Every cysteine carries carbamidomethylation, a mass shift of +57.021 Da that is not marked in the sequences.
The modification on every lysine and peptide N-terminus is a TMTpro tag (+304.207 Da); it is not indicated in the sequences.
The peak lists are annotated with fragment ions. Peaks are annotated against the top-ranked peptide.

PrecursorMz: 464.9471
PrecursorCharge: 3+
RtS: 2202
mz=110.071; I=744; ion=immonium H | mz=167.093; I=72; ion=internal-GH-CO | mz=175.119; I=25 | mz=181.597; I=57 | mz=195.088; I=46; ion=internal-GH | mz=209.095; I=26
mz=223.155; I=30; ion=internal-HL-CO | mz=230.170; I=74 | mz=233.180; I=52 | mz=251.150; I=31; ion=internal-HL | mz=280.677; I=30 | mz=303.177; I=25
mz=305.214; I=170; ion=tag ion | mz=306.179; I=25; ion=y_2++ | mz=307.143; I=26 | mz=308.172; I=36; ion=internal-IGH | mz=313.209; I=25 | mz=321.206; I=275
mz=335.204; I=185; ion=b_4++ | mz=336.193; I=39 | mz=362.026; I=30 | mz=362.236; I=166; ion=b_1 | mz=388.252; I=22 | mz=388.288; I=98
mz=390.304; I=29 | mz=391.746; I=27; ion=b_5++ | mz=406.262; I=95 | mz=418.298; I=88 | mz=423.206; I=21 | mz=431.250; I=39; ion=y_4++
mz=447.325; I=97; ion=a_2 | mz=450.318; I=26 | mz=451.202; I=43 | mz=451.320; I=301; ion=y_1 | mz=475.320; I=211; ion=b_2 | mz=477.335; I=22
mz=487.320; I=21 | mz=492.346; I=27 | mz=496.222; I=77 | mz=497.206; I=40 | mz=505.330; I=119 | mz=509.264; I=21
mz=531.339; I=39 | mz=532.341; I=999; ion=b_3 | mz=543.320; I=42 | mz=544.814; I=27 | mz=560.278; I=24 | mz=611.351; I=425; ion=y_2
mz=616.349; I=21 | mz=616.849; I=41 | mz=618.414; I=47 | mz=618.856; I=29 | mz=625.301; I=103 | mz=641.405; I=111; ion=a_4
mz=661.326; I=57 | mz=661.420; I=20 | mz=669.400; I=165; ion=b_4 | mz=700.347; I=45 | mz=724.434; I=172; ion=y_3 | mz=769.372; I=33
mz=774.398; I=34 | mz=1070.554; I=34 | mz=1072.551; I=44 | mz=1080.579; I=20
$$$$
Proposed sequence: GIGHLCK, 99%
Elemental formula: C49[13C]14H107N13[15N]4O15S | Calculated monoisotopic mass: 1391.8204 Da | Precursor mass error: -0.7 ppm | Source protein: L-serine dehydratase/L-threonine deaminase (Sds, Q8VBT2) | Species: Mus musculus | Measured neutral mass: 1391.819 Da

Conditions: The sample derives from Mus musculus. Recorded for this sample: material: liver; mixed channels: liver from 8 mouse strains (129S1/SvImJ, A/J, C57BL/6J, CAST/EiJ, NOD/ShiLtJ, NZO/HlLtJ, PWK/PhJ, WSB/EiJ). The proteins underwent trypsin digestion. Run on Orbitrap Eclipse, fragmented with HCD.